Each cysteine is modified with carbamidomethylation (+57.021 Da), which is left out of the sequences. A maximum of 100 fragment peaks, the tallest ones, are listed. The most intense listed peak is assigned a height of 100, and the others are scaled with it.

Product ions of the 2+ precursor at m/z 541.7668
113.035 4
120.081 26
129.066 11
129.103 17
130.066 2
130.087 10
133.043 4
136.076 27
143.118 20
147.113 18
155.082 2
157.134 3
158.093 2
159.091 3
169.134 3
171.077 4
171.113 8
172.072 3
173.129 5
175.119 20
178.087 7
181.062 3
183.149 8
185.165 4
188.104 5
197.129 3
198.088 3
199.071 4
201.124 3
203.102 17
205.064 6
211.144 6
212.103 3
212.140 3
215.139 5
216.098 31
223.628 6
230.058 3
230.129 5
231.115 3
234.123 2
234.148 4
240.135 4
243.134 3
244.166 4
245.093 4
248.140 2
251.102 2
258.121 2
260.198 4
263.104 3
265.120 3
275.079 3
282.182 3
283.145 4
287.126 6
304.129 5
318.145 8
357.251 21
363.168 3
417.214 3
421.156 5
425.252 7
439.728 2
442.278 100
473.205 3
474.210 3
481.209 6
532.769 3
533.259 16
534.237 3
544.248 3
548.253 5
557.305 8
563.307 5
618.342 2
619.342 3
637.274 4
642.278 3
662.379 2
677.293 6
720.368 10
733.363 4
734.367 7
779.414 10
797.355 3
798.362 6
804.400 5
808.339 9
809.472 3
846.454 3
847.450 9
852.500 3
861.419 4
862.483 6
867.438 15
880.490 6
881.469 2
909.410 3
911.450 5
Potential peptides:
1) TNFYDPGLR: confident, 98%
Modified residues: none
Share of listed intensity explained: 39%
Bonds covered: 5 of 8
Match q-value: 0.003
From protein: N-sulfoglucosamine sulfohydrolase (A0A8R2AMQ8)
Residues: 288-296
Organism: Bombyx mori
Residues whose order the peaks leave open: T1-N2, P6-L8
Peak assignments: y1 175.119, y4 442.278, y5 557.305, y6 720.368, y7 867.438, b2 216.098, b3 363.168, y1-NH3 158.093, y4-NH3 425.252, b2-H2O 198.088, b2-NH3 199.071, a2 188.104, parent-NH3++ 533.259, imm F 120.081, imm Y 136.076

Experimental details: Origin (species): Bombyx mori. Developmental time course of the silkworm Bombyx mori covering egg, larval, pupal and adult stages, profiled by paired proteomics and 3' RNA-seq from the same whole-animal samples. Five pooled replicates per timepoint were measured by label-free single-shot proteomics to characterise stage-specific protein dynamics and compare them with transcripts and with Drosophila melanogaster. Sample conditions: material: whole animal; time: pupa, day 3 post-pupation; stage: pupa. Protease: trypsin. Instrument: Orbitrap Exploris 480 (fragmentation by HCD).